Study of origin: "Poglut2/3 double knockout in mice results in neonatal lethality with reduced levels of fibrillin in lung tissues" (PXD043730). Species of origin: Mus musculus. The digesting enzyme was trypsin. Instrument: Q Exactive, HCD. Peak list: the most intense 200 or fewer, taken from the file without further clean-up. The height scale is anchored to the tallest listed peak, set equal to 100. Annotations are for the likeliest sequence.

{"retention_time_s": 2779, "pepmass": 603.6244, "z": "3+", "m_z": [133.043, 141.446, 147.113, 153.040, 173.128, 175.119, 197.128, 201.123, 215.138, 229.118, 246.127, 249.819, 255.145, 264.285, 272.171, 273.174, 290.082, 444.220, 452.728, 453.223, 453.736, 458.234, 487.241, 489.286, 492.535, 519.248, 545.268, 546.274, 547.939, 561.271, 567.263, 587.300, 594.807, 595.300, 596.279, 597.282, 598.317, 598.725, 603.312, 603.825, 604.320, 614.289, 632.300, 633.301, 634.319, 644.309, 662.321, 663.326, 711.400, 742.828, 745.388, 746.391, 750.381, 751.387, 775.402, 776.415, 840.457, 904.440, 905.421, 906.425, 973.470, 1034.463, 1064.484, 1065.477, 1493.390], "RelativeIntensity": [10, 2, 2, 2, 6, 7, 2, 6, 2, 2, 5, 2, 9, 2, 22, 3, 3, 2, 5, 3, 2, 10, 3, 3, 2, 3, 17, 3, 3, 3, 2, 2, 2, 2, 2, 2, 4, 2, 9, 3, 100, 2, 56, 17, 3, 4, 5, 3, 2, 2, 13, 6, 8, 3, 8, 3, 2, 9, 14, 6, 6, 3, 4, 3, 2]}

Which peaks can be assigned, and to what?
175.12	y1 +R
272.17	y2 +P
458.23	y4 +GE
545.27	y5 +S
632.30	y6 +S
745.39	y7 +I
905.42	y8 +C(cam)
1034.46	y9 +E
561.27	b5
662.32	b6 +T
775.40	b7 +L
904.44	b8 +E
452.73	b8²⁺
1064.48	b9 +C(cam)
255.15	y2-NH3
614.29	y6-H2O
598.32	b6-CH4SO
644.31	b6-H2O
711.40	b7-CH4SO
444.22	b8-NH3²⁺
634.32	a6
173.13	int IS-CO
197.13	int IT-H2O
201.12	int IS
215.14	int IT
229.12	int DI
290.08	int EC(cam)
133.04	immonium C(cam)
273.17	y2+i
546.27	y5+i
633.30	y6+i
663.33	b6+i
746.39	y7+i
906.43	y8+i

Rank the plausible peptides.
M(ox)GKDITLEC(cam)ISSGEPR
Probability: 99%

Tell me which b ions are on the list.
b5, b6, b7, b8 and b9.

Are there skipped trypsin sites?
1: after K3.